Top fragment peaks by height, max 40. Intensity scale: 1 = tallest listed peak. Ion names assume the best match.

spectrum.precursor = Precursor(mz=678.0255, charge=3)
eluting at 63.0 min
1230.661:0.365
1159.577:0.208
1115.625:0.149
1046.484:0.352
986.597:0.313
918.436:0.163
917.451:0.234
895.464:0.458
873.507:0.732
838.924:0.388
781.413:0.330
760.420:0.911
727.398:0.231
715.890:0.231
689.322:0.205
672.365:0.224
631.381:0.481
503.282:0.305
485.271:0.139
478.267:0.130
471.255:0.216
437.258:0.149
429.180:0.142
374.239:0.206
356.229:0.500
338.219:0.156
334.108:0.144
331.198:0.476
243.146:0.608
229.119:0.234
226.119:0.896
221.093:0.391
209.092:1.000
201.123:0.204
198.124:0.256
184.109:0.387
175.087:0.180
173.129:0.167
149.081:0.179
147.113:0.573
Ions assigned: y6 (760.420), b2-NH3 (226.119), y7 (873.507), b2 (243.146), y1 (147.113), b3 (356.229), y5 (631.381), y15 2+ (895.464), y14 2+ (838.924), y10 (1230.661), b9 (1046.484), y13 2+ (781.413), y8 (986.597), y4 (503.282), b8 (917.451), int ID (229.119), y12 2+ (715.890), y11 2+ (672.365), b4 (471.255), b10 (1159.577), y3 (374.239), b6 (689.322), int SL (201.123), int SL-CO (173.129), b3-H2O (338.219), y7 2+ (437.258), y9 (1115.625), int DMS (334.108), y4-H2O (485.271)
Peptide: NKIDMSLDELIEKENIK
Certainty: very strong
Chemical formula: C87H150N22O31S; Error: -0.6 ppm; Bond coverage: 14 of 16; From protein: RNA-binding protein, putative (PF3D7_0929200, C0H570); Residues: 5-21; Organism: Plasmodium falciparum; Observed mass: 2031.055 Da

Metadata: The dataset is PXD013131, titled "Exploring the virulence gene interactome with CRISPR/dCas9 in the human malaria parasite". In terms of species, the sample is from Plasmodium falciparum 3D7. Experimental condition: strain: 3D7. Digestion was done with trypsin. These are HCD spectra acquired on Q Exactive HF-X.